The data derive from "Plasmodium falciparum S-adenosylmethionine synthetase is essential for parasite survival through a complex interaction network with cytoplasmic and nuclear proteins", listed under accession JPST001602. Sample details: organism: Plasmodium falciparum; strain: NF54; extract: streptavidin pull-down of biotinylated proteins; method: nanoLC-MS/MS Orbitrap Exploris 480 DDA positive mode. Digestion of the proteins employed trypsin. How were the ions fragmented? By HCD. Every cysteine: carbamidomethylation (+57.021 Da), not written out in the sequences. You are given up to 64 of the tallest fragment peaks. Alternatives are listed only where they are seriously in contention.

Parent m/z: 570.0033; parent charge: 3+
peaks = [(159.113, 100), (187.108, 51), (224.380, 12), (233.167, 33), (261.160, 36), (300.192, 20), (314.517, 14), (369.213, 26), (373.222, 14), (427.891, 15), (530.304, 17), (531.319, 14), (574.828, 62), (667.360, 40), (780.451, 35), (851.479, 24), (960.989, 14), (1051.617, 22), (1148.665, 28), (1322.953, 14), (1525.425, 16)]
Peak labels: 159.113 a2, 574.828 y10²⁺, 187.108 b2, 667.360 y5, 261.160 int(LF), 780.451 y6, 233.167 int(LF-CO), 1148.665 y10, 369.213 int(PSLA), 851.479 y7, 1051.617 y9, 300.192 b3, 530.304 y4
Sequence: SVLFLPSLAIHLQNR 0.99
Elemental formula: C79H130N22O20
Share of listed intensity explained: 81%
Cleavages seen: 8 of 14
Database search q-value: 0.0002
Precursor neutral mass: 1706.988 Da